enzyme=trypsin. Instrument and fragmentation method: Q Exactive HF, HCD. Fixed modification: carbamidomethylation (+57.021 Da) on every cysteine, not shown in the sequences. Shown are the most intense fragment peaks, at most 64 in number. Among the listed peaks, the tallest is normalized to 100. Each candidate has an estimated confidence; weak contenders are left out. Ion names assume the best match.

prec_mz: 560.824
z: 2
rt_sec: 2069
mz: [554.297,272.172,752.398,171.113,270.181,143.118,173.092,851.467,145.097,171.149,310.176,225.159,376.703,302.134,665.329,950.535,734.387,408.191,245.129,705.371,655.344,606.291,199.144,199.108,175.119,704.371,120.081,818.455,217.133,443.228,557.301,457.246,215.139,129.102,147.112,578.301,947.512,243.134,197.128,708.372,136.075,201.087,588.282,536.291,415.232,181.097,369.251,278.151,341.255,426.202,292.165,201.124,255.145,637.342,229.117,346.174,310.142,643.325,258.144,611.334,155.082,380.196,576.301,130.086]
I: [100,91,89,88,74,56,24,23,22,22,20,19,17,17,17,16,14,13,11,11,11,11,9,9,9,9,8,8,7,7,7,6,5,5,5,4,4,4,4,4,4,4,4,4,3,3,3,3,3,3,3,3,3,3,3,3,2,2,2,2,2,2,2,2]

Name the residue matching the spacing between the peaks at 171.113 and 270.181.
A difference of 99.068 is observed; it matches valine (V), residue mass 99.068.

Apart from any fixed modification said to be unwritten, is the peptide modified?
The answer is no.

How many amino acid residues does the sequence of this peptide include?
Residue count: 10.

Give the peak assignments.
554.297: y4, 752.398: y6, 171.113: b2, 270.181: b3, 143.118: a2, 851.467: y7, 171.149: internal-VV-CO, 310.176: y2, 376.703: y6²⁺, 950.535: y8, 734.387: y6-H2O, 408.191: internal-PFY, 245.129: internal-PF, 655.344: y5, 606.291: internal-PTPFY, 199.144: internal-VV, 199.108: internal-PT, 120.081: Imm-F, 217.133: internal-PF-CO, 443.228: internal-PTPF, 457.246: y3, 129.102: y1-H2O, 147.112: y1, 197.128: internal-VP, 136.075: Imm-Y, 181.097: internal-PT-H2O, 369.251: b4, 341.255: a4, 292.165: y2-H2O, 346.174: internal-TPF, 130.086: y1-NH3

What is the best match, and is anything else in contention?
{"AVVVPTPFYK": "confident, 99%"}

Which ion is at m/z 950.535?
The ion observed at m/z 950.535 is y8. It represents the last 8 residues (VVPTPFYK), charge 1+.

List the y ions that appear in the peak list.
y1, y2, y3, y4, y5, y6, y7 and y8.